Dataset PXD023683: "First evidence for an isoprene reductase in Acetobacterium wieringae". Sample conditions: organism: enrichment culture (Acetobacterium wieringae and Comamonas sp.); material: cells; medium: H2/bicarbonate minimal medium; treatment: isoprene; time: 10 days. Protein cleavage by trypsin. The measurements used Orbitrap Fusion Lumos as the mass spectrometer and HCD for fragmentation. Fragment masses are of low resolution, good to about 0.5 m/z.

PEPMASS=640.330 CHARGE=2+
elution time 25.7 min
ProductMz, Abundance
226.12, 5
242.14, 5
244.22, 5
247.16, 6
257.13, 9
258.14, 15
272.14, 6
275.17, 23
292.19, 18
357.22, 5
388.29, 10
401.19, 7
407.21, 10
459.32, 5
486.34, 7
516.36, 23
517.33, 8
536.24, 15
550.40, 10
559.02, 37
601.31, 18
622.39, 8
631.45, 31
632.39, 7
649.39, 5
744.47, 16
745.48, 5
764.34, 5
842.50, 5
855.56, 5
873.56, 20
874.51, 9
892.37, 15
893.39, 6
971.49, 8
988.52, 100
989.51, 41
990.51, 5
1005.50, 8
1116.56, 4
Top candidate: YKDEIDGAIQK, probability 99%
Calculated mass: 1278.6456 Da
Bond coverage: 9 of 10
Neutral mass: 1278.645 Da
Interpreted peaks: 257.13 -> y2-H2O+; 258.14 -> y2-NH3+; 275.17 -> y2+ or b2-NH3+; 292.19 -> b2+; 388.29 -> y3+; 407.21 -> b3+; 459.32 -> y4+; 516.36 -> y5+; 517.33 -> y5+ M+1; 536.24 -> b4+; 559.02 -> y10++; 649.39 -> b5+; 744.47 -> y7+; 745.48 -> y7+ M+1; 764.34 -> b6+; 855.56 -> y8-H2O+; 873.56 -> y8+; 874.51 -> y8+ M+1; 892.37 -> b8+; 893.39 -> b8+ M+1; 971.49 -> y9-NH3+; 988.52 -> y9+; 989.51 -> y9+ M+1; 1005.50 -> b9+